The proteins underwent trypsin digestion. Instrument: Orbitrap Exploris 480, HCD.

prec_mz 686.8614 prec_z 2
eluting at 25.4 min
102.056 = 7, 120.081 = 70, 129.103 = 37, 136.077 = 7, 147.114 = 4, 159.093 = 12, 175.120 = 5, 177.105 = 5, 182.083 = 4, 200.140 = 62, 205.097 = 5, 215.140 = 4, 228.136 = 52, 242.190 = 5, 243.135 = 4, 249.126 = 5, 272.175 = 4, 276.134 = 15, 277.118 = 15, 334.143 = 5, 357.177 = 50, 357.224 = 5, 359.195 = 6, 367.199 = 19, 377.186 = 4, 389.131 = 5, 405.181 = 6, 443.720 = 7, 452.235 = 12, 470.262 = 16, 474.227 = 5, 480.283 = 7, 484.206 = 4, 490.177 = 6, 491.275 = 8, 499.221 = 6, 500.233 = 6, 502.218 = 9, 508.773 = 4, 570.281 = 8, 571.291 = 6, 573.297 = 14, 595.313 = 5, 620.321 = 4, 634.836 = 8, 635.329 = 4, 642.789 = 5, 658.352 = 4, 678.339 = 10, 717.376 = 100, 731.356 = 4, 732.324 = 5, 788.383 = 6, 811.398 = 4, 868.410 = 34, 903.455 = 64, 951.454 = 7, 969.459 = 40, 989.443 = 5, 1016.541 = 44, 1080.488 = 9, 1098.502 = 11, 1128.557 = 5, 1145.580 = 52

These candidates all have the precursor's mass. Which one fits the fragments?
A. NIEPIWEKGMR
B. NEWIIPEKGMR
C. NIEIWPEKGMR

Option C. Count of matched b and y ions: 9 for A, 5 for B and 14 for C.

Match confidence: high, 99%
Identified fragments: 102.056 (E immonium) | 159.093 (W immonium) | 175.120 (y1) | 200.140 (a2) | 215.140 (int IE-CO) | 228.136 (b2) | 243.135 (int IE) | 357.177 (b3) | 359.195 (y6++) | 443.720 (y7-NH3++) | 452.235 (y7++) | 470.262 (b4) | 491.275 (y4) | 508.773 (y8++) | 573.297 (y9++) | 620.321 (y5) | 678.339 (parent-NH3++) | 717.376 (y6) | 903.455 (y7) | 1016.541 (y8) | 1128.557 (y9-NH3) | 1145.580 (y9)